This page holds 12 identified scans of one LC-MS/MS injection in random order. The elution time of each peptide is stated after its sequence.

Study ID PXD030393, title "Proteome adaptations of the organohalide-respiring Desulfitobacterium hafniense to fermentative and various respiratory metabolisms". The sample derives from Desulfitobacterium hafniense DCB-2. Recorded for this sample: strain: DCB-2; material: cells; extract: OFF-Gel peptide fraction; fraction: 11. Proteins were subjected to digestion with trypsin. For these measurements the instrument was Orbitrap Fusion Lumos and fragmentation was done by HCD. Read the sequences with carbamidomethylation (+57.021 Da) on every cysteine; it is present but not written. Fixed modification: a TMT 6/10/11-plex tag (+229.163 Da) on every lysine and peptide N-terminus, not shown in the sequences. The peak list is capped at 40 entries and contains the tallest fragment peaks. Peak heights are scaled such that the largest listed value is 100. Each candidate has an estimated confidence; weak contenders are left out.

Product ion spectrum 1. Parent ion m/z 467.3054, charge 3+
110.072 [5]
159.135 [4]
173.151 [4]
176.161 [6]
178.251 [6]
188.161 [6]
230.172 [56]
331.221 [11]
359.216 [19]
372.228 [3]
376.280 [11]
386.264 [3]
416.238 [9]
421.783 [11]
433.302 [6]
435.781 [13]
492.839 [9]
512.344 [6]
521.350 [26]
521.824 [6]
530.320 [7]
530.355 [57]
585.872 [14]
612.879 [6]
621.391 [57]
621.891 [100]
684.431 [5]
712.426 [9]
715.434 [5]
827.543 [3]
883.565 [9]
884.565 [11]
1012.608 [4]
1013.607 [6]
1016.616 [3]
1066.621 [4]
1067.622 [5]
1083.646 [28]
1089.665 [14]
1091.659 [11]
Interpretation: EGPKPGK
Posterior probability: 0.99
Matched peaks:
230.17,whole tag
331.22,a1
359.22,b1
376.28,y1
416.24,b2
433.30,y2
435.78,b4^2
492.84,y5^2
512.34,y3-H2O
521.35,y6^2
530.36,y3
RT (min): 52.8

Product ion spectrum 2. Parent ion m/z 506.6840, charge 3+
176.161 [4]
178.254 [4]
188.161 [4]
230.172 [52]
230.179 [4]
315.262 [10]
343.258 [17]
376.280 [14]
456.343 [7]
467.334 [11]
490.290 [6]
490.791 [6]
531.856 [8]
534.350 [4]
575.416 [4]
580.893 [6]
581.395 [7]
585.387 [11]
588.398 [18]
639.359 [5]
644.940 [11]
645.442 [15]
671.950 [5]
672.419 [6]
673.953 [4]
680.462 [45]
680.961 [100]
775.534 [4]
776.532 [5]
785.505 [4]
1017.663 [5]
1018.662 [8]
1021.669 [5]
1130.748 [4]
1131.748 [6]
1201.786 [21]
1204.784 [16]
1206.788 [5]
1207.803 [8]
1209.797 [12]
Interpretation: LLESIKK
Posterior probability: 0.99
Matched peaks:
230.17,whole tag
315.26,a1
343.26,b1
376.28,y1
456.34,b2
467.33,y4^2
531.86,y5^2
585.39,b3
588.40,y6^2
672.42,b4
785.51,b5
RT (min): 84.7

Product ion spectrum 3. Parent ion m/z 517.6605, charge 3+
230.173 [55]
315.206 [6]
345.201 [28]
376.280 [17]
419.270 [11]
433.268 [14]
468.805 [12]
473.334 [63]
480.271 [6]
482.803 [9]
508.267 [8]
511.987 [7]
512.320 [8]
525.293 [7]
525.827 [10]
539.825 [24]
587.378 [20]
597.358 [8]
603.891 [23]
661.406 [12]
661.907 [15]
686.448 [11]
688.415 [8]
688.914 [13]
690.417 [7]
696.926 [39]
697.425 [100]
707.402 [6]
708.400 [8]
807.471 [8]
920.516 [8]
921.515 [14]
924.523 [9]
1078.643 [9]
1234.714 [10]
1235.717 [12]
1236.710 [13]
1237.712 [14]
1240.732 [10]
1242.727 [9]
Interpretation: DYKVNPK
Posterior probability: 0.99
Matched peaks:
230.17,whole tag
345.20,b1
376.28,y1
433.27,b3^2
473.33,y2
480.27,a2
482.80,b4^2
508.27,b2
511.99,p-NH3^3
512.32,p-NH3^3+i
539.83,b5^2
587.38,y3
603.89,y6^2
686.45,y4
1078.64,b5
RT (min): 62.5

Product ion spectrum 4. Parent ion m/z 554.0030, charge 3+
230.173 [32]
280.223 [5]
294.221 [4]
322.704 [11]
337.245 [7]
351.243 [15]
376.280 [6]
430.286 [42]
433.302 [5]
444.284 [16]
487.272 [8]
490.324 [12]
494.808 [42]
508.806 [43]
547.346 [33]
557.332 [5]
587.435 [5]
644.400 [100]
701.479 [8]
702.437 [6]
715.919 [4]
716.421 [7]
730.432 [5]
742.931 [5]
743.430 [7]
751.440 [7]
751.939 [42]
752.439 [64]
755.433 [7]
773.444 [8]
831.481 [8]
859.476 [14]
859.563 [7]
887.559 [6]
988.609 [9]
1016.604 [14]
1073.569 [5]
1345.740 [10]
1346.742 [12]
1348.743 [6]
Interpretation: KNWEPGGGK
Posterior probability: 0.99
Matched peaks:
230.17,whole tag
294.22,b1^2
322.70,y5^2
351.24,b2^2
376.28,y1
433.30,y2
444.28,b3^2
490.32,y3
508.81,b4^2
547.35,y4
557.33,b5^2
587.44,b1
644.40,y5
701.48,b2
755.43,y6-H2O
773.44,y6
859.56,a3
887.56,b3
988.61,a4
1016.60,b4
1073.57,y8
RT (min): 64.9

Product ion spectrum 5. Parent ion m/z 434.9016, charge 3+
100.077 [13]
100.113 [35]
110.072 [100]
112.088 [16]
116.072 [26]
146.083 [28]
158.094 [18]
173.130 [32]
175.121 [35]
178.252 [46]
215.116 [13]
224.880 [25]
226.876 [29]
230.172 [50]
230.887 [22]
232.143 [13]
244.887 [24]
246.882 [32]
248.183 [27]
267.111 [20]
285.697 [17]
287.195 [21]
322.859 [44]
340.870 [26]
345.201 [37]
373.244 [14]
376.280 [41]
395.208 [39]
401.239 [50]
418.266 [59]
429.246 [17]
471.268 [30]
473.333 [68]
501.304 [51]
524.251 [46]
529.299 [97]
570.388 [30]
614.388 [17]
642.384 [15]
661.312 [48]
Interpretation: GNQIHEYGR
Posterior probability: 0.99
Matched peaks:
110.07,immonium H
112.09,immonium R-NH3
158.09,y1-NH3
175.12,y1
215.12,y2-NH3
230.17,whole tag
232.14,y2
267.11,int HE
287.20,b1
373.24,a2
395.21,y3
401.24,b2
501.30,a3
524.25,y4
529.30,b3
614.39,a4
642.38,b4
661.31,y5
RT (min): 45.2

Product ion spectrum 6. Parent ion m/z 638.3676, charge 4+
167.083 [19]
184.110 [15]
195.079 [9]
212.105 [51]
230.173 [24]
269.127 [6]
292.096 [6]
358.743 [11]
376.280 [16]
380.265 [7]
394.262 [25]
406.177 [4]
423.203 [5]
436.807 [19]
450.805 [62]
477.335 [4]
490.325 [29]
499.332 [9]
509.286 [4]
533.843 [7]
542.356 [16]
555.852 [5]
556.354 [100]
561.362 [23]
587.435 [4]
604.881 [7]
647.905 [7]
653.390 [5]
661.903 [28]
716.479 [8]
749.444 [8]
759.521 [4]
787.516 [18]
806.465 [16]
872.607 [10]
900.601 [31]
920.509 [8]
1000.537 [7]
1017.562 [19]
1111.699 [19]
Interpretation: KEALPNPNPNPNGSTANK
Posterior probability: 0.99
Matched peaks:
184.11,int PN-CO
212.11,int PN
230.17,whole tag
269.13,int PNG
358.74,b2^2
376.28,y1
394.26,b3^2
423.20,int PNPN
450.81,b4^2
490.33,y2
499.33,b5^2
509.29,y8^2
556.35,b6^2
561.36,y3
587.44,b1
604.88,b7^2
653.39,b8-NH3^2
661.90,b8^2
716.48,b2
749.44,y5
759.52,a3
787.52,b3
806.47,y6
872.61,a4
900.60,b4
920.51,y7
1000.54,y8-NH3
1017.56,y8
1111.70,b6
RT (min): 66.9

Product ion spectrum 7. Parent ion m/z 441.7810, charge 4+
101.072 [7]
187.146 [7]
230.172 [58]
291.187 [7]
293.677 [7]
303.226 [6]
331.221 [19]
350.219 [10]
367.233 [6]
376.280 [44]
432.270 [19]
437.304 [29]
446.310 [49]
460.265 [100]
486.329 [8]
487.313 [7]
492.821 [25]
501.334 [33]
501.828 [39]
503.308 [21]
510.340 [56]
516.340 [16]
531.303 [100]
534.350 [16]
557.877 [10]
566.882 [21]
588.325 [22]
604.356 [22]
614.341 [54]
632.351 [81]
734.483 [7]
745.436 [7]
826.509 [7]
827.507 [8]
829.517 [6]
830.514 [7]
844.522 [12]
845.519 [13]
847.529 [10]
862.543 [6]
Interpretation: TEATLQKSAK
Posterior probability: 0.99
Matched peaks:
101.07,immonium Q
230.17,whole tag
303.23,a1
331.22,b1
376.28,y1
432.27,a2
437.30,y4-H2O^2
446.31,y4^2
460.27,b2
486.33,int QK
501.33,y5-H2O^2
501.83,y5-NH3^2
503.31,a3
510.34,y5^2
516.34,y3-H2O
531.30,b3
534.35,y3
557.88,y6-H2O^2
566.88,y6^2
604.36,a4
614.34,b4-H2O
632.35,b4
745.44,b5
RT (min): 53.6

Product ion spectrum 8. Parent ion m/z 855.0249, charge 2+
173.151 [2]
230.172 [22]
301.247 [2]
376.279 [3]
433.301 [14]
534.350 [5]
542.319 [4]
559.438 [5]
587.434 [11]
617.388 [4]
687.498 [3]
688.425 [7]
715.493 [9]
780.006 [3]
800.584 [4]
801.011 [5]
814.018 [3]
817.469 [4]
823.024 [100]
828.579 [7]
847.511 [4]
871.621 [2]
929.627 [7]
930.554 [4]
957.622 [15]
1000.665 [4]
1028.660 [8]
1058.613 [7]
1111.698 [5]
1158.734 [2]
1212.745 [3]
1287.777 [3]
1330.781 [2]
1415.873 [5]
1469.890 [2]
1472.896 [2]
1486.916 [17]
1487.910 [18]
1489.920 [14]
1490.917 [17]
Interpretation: KQLEAM(+15.99)TGK
Posterior probability: 0.99
Matched peaks:
230.17,whole tag
376.28,y1
433.30,y2
534.35,y3
559.44,a1
587.43,b1
617.39,y4-CH4SO
687.50,a2
688.43,y5-CH4SO
715.49,b2
800.58,a3
817.47,y6-CH4SO
823.02,p-CH4SO^2
828.58,b3
929.63,a4
930.55,y7-CH4SO
957.62,b4
1000.67,a5
1028.66,b5
1058.61,y8-CH4SO
1111.70,b6-CH4SO
1212.75,b7-CH4SO
RT (min): 60.1

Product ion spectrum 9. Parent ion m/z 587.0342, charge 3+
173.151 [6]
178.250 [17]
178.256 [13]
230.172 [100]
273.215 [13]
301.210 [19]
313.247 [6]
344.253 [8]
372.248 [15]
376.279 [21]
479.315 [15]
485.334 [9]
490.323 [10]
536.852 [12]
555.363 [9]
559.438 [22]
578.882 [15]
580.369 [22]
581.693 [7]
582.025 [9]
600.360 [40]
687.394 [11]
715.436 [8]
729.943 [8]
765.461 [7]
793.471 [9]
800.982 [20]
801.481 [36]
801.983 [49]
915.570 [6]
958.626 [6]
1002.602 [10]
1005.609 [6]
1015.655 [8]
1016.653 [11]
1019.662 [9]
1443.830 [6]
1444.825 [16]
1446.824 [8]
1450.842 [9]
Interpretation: AALDSPQNKK
Posterior probability: 0.99
Matched peaks:
230.17,whole tag
273.22,a1
301.21,b1
344.25,a2
372.25,b2
376.28,y1
485.33,b3
536.85,y5^2
580.37,y6^2
600.36,b4
687.39,b5
729.94,y9^2
958.63,y4-NH3
RT (min): 60.7

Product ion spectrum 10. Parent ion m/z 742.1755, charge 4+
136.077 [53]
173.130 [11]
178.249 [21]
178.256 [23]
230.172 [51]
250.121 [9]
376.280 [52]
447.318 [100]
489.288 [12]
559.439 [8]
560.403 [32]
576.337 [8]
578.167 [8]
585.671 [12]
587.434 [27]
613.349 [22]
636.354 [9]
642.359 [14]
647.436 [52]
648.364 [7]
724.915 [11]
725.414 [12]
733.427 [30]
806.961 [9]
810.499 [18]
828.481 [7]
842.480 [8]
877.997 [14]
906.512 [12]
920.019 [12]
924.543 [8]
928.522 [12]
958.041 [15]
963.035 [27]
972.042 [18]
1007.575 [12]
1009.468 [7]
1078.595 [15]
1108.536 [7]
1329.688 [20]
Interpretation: KPFHERPDFAATSVNYSIAK
Posterior probability: 0.99
Matched peaks:
136.08,immonium Y
230.17,whole tag
376.28,y1
447.32,y2
489.29,b8^3
559.44,a1
560.40,y3
585.67,b11^3
587.43,b1
647.44,y4
648.36,b13^3
724.92,b8-NH3^2
725.41,b8-NH3^2+i
733.43,b8^2
806.96,b9^2
810.50,y5
842.48,b10^2
878.00,b11^2
920.02,b12-NH3^2
924.54,y6
928.52,b12^2
963.04,b13-H2O^2
972.04,b13^2
1078.60,b15^2
RT (min): 78.9

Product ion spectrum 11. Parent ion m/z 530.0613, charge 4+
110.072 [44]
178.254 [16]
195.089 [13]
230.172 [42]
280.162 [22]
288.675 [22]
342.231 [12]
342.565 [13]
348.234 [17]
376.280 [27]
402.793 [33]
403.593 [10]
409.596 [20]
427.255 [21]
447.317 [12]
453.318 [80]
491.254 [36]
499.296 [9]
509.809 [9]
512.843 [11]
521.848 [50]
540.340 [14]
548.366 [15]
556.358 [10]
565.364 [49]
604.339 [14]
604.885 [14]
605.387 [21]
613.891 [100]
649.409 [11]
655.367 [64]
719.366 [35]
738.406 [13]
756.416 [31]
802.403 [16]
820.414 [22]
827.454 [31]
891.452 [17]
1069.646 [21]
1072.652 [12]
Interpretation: M(+15.99)NIDTAPSHTAKK
Posterior probability: 0.98
Matched peaks:
110.07,immonium H
230.17,whole tag
348.23,y5^3
376.28,y1
402.79,y3^2
409.60,y7^3
427.26,b2-CH4SO
453.32,y4^2
491.25,b2
512.84,y5-H2O^2
521.85,y5^2
540.34,b3-CH4SO
556.36,y6-H2O^2
565.36,y6^2
604.34,b3
604.89,y7-H2O^2
605.39,y7-H2O^2+i
613.89,y7^2
649.41,y8^2
655.37,b4-CH4SO
719.37,b4
756.42,b5-CH4SO
802.40,b5-H2O
820.41,b5
827.45,b6-CH4SO
891.45,b6
RT (min): 53.8

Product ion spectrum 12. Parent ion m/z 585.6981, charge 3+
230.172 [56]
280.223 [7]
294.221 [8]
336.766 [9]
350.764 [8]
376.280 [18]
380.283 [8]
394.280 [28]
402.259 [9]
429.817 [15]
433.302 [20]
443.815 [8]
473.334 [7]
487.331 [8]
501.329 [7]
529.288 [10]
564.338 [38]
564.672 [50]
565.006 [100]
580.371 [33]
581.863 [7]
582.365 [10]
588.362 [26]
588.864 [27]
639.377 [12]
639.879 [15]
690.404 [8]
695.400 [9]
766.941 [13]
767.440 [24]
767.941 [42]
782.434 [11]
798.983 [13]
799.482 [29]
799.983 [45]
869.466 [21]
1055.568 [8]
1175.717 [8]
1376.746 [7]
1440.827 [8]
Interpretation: KLSVSSDFGK
Posterior probability: 0.99
Matched peaks:
230.17,whole tag
294.22,b1^2
350.76,b2^2
376.28,y1
394.28,b3^2
433.30,y2
443.82,b4^2
487.33,b5^2
580.37,y3
588.36,b7^2
588.86,b7^2+i
690.40,b9^2
695.40,y4
782.43,y5
869.47,y6
1055.57,y8
1175.72,b7
RT (min): 78.2